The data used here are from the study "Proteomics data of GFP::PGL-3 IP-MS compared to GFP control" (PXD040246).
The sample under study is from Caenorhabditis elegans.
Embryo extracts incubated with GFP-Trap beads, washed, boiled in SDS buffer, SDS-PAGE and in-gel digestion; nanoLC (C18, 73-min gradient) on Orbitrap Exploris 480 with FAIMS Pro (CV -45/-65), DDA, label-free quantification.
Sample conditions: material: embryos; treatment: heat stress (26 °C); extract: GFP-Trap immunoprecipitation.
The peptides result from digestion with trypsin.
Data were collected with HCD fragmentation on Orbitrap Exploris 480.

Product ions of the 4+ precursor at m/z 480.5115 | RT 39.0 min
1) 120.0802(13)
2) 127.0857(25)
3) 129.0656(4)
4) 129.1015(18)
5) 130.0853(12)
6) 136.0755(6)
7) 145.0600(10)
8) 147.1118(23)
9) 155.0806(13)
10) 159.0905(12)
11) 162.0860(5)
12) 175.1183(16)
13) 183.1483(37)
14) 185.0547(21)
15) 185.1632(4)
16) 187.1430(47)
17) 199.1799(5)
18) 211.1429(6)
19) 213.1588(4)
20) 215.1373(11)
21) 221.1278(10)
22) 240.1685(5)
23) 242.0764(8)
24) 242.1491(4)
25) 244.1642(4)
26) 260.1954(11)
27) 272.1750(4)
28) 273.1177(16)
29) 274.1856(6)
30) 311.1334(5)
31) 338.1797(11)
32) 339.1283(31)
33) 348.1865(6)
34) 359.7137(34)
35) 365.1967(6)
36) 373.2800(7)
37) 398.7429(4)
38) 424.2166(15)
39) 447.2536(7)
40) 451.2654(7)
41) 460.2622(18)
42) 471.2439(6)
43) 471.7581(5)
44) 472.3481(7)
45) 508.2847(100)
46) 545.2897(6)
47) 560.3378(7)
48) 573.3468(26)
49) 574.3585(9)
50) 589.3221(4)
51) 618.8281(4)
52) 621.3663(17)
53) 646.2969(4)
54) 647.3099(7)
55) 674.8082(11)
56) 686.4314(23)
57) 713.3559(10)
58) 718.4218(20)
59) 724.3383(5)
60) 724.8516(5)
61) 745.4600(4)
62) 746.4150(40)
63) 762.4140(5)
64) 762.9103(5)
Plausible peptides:
1. GPLQFHC[+57.0215]IHGSNVVILK (good)
Monoisotopic mass: 1918.0247 Da; Precursor mass error: -4.1 ppm; Bonds covered: 7 of 16; Source protein: RING-type E3 ubiquitin transferase (CELE_F10D7.5, Q7JP67); Location: 37-53; Observed mass: 1918.017 Da; Order not shown by the fragments: G1-P2, L3-Q4, F5-N12
Peak identities:
1) 120.0802(13) = imm. F
2) 127.0857(25) = a2
3) 129.0656(4) = unknown
4) 129.1015(18) = y1-H2O
5) 130.0853(12) = y1-NH3
6) 136.0755(6) = unknown
7) 145.0600(10) = unknown
8) 147.1118(23) = y1
9) 155.0806(13) = b2
10) 159.0905(12) = unknown
11) 162.0860(5) = unknown
12) 175.1183(16) = unknown
13) 183.1483(37) = unknown
14) 185.0547(21) = unknown
15) 185.1632(4) = unknown
16) 187.1430(47) = y3++
17) 199.1799(5) = unknown
18) 211.1429(6) = unknown
19) 213.1588(4) = unknown
20) 215.1373(11) = unknown
21) 221.1278(10) = unknown
22) 240.1685(5) = a3
23) 242.0764(8) = unknown
24) 242.1491(4) = unknown
25) 244.1642(4) = unknown
26) 260.1954(11) = y2
27) 272.1750(4) = unknown
28) 273.1177(16) = unknown
29) 274.1856(6) = unknown
30) 311.1334(5) = unknown
31) 338.1797(11) = unknown
32) 339.1283(31) = unknown
33) 348.1865(6) = unknown
34) 359.7137(34) = unknown
35) 365.1967(6) = unknown
36) 373.2800(7) = y3
37) 398.7429(4) = unknown
38) 424.2166(15) = unknown
39) 447.2536(7) = unknown
40) 451.2654(7) = unknown
41) 460.2622(18) = unknown
42) 471.2439(6) = unknown
43) 471.7581(5) = unknown
44) 472.3481(7) = y4
45) 508.2847(100) = unknown
46) 545.2897(6) = unknown
47) 560.3378(7) = unknown
48) 573.3468(26) = unknown
49) 574.3585(9) = unknown
50) 589.3221(4) = unknown
51) 618.8281(4) = unknown
52) 621.3663(17) = unknown
53) 646.2969(4) = unknown
54) 647.3099(7) = unknown
55) 674.8082(11) = b12++
56) 686.4314(23) = unknown
57) 713.3559(10) = unknown
58) 718.4218(20) = unknown
59) 724.3383(5) = b13++
60) 724.8516(5) = unknown
61) 745.4600(4) = unknown
62) 746.4150(40) = unknown
63) 762.4140(5) = y13++
64) 762.9103(5) = y13++ isotope